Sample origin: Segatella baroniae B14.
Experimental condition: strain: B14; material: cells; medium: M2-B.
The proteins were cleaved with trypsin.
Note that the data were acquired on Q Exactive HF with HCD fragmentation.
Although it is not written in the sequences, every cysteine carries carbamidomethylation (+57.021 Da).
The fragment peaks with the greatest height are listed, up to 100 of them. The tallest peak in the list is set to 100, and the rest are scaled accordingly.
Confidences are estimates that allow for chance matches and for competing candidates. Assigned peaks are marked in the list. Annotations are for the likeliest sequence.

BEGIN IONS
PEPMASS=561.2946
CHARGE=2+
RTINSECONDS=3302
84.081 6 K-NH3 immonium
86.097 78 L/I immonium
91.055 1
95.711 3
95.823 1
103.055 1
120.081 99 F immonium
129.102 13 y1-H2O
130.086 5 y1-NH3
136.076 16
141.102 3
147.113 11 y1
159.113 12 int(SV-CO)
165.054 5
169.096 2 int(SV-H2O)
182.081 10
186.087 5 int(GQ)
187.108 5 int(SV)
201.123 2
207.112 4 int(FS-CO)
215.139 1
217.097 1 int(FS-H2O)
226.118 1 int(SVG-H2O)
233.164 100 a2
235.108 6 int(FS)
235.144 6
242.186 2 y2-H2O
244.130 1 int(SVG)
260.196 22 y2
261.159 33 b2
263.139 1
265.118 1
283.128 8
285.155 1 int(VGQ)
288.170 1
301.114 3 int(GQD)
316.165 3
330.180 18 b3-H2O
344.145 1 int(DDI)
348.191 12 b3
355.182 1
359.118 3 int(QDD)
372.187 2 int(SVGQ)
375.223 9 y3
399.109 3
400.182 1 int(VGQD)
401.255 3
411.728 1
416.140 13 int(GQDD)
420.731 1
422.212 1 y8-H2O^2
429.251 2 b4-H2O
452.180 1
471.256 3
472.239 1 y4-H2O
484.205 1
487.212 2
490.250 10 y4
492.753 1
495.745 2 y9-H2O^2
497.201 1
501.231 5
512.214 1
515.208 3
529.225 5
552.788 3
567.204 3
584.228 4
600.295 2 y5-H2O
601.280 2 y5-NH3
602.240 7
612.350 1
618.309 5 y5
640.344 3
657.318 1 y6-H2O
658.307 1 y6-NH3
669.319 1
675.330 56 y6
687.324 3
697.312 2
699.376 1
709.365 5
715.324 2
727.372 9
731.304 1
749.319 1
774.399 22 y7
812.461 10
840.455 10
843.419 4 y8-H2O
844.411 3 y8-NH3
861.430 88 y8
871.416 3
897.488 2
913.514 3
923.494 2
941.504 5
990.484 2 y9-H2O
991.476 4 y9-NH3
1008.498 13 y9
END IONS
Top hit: LFSVGQDDIK
Posterior probability: 99%
Mods: none
Error: -1.6 ppm
Intensity explained: 79%
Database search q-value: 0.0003
Species: Segatella baroniae
Measured neutral mass: 1120.575 Da
Stretches of unproven order: none